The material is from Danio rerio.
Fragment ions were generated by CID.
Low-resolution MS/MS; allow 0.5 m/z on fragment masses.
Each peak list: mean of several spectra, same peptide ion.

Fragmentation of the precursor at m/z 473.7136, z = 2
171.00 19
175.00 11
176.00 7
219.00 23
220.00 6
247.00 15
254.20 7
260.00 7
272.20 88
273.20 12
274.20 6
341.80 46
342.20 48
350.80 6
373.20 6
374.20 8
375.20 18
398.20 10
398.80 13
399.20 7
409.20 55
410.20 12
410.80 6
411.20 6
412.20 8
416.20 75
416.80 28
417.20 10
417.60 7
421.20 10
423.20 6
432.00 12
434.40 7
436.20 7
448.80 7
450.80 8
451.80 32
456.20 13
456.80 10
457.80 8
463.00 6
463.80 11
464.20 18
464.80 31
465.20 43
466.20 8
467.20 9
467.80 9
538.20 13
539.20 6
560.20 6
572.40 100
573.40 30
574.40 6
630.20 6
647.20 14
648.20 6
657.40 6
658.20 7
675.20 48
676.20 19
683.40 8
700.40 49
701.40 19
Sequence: DMQYHPR (very strong)
Chemical formula: C40H59N13O12S | Calculated monoisotopic mass: 945.4127 Da | Backbone bonds with an ion: 6 of 6 | Order not shown by the fragments: none
Fragment matches: 175.00 y1, 272.20 y2, 409.20 y3, 572.40 y4, 700.40 y5, 350.80 y5 2+, 416.20 y6 2+, 247.00 b2, 375.20 b3, 538.20 b4, 675.20 b5, 254.20 y2-H2O, 658.20 b5-NH3, 219.00 a2, 465.20 p-H2O 2+, 410.20 y3 isotope, 539.20 b4 isotope, 573.40 y4 isotope, 676.20 b5 isotope, 701.40 y5 isotope